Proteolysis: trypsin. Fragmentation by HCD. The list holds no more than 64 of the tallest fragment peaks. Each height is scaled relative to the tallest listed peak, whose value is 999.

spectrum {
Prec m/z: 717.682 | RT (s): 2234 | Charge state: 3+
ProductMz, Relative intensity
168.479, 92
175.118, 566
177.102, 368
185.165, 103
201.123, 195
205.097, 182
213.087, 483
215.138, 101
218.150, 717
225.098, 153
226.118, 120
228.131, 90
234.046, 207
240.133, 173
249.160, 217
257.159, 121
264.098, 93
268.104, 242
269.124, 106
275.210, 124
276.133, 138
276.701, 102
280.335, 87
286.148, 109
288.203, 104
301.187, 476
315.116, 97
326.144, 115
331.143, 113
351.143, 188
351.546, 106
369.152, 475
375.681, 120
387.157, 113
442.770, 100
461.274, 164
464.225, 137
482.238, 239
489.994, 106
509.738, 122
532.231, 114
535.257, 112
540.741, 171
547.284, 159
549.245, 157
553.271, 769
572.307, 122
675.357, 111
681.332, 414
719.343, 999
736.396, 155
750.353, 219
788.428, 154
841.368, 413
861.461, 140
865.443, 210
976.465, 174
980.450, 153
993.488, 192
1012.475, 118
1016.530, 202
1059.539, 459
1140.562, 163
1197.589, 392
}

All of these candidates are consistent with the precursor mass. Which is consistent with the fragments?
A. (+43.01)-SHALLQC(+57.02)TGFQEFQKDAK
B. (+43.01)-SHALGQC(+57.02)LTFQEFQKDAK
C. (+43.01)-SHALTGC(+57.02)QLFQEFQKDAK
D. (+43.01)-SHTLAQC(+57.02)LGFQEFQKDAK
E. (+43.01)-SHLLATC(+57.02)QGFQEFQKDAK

Answer: D, (+43.01)-SHTLAQC(+57.02)LGFQEFQKDAK. Matched b and y ions stand at 8 for A, 7 for B, 8 for C, 13 for D and 8 for E.

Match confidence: confident, 99%
Interpreted peaks: 201.123: y2-17, 218.150: y2, 268.104: b2, 331.143: internal C(+57.02)LG, 351.143: b3-18, 369.152: b3, 461.274: y4, 464.225: b4-18, 482.238: b4, 535.257: b5-18, 553.271: b5, 572.307: y5-17, 681.332: b6, 736.396: y6, 841.368: b7, 865.443: y7, 976.465: y8-17, 993.488: y8, 1140.562: y9, 1197.589: y10